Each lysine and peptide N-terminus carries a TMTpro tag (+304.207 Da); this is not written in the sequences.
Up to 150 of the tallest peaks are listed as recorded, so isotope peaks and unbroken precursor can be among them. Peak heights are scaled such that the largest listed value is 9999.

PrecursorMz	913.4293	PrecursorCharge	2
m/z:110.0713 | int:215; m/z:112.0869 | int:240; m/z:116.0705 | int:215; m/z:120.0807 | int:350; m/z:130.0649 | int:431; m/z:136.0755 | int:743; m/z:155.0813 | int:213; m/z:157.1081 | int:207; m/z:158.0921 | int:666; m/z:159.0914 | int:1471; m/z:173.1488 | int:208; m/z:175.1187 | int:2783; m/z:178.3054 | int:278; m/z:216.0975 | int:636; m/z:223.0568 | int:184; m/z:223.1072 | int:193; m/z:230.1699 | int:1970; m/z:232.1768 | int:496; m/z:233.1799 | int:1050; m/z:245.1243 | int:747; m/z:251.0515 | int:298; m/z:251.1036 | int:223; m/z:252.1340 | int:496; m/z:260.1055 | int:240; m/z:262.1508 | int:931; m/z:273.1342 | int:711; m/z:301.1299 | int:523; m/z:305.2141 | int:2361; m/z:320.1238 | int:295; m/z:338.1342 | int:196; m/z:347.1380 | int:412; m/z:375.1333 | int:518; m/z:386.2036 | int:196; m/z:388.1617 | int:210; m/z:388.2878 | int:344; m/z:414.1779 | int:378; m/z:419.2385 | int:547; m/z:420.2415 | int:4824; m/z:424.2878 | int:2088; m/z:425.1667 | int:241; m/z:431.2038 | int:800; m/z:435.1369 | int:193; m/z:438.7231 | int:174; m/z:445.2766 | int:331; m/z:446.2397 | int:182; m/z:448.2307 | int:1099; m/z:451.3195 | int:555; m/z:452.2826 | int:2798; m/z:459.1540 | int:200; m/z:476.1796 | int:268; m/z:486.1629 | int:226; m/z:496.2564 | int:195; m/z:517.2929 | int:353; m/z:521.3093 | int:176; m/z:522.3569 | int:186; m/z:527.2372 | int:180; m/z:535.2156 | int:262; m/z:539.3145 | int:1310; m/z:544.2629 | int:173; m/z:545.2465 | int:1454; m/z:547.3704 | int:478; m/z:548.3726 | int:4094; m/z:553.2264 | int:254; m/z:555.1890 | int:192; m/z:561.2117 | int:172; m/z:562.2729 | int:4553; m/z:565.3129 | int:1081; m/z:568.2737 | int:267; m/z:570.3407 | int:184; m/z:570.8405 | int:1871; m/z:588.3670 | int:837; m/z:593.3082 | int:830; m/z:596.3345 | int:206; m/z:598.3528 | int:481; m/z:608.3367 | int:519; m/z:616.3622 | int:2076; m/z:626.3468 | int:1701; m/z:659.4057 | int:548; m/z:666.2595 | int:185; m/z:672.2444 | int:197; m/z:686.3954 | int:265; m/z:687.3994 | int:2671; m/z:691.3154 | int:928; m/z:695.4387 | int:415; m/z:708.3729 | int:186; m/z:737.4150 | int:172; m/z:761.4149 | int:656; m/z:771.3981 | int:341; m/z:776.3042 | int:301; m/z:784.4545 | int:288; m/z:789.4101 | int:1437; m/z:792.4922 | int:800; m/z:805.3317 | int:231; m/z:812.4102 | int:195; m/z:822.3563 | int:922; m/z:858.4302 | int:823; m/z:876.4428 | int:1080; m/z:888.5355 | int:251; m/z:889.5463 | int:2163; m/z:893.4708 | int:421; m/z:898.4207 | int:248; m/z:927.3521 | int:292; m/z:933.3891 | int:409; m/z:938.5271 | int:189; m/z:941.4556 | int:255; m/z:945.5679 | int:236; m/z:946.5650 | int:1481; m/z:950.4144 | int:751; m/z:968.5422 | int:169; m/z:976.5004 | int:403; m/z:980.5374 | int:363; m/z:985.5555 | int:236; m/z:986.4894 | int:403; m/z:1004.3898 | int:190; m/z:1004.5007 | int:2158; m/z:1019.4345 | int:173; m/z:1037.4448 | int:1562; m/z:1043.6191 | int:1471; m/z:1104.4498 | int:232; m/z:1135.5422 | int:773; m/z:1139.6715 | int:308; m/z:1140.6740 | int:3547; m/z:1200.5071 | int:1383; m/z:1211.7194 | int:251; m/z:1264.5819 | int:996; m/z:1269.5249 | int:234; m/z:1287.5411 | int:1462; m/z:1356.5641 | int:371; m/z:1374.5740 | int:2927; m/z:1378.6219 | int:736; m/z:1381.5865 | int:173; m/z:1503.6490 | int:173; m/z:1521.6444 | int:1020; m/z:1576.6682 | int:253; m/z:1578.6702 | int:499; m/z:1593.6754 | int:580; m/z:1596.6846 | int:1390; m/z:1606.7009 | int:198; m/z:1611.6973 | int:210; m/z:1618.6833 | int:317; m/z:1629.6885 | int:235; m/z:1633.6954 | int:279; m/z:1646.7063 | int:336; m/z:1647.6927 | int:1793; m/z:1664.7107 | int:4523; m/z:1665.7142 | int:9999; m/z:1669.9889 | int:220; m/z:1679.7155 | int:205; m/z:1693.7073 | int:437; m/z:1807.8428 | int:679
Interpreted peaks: R-NH3 immonium = 112.0869, F immonium = 120.0807, Y immonium = 136.0755, y1-H2O = 157.1081, y1-NH3 = 158.0921, W immonium = 159.0914, y1 = 175.1187, y2-NH3 = 245.1243, y2 = 262.1508, whole tag = 305.2141, int. SSY-H2O = 320.1238, int. SSY = 338.1342, int. SQM = 347.1380, int. MEN = 375.1333, int. NWS = 388.1617, a1 = 424.2878, int. SSYS = 425.1667, y3-NH3 = 431.2038, y3 = 448.2307, b1 = 452.2826, int. SQME = 476.1796, b2-H2O = 521.3093, b2 = 539.3145, y4-H2O = 544.2629, y4-NH3 = 545.2465, int. MENW = 561.2117, y4 = 562.2729, a3 = 598.3528, b3-H2O = 608.3367, b3 = 626.3468, y5 = 691.3154, a4 = 761.4149, b4-H2O = 771.3981, b4 = 789.4101, y6-NH3 = 805.3317, y6 = 822.3563, b5-H2O = 858.4302, b5 = 876.4428, y7-NH3 = 933.3891, y7 = 950.4144, a6 = 976.5004, b6-H2O = 986.4894, b6 = 1004.5007, y8-H2O = 1019.4345, y8 = 1037.4448, b7 = 1135.5422, y9 = 1200.5071, b8 = 1264.5819, y10-H2O = 1269.5249, y10 = 1287.5411, y11-H2O = 1356.5641, y11 = 1374.5740, b9 = 1378.6219
Sequence: FSSYSQMENWSR
Estimated confidence: confident, 99%
Modified residues: only the fixed ones | Formula: C74[13C]7H117N19[15N]2O25S | Precursor error: +0.8 ppm | Explained intensity: 41% | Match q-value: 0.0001 | Protein's organism: Mus musculus | Residues the ladder does not order: none

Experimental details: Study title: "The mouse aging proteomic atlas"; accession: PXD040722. The sample was sourced from Mus musculus. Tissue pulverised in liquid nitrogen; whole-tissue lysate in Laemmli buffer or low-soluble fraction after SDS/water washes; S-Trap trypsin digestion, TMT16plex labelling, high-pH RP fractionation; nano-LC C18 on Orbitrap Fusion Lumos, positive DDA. Experimental condition: strain: C57BL/6J; genotype: wild type; mixed in run: ages 6, 15, 24 and 30 months. The proteins had been digested by trypsin. Tandem mass spectra were obtained on Orbitrap Fusion Lumos.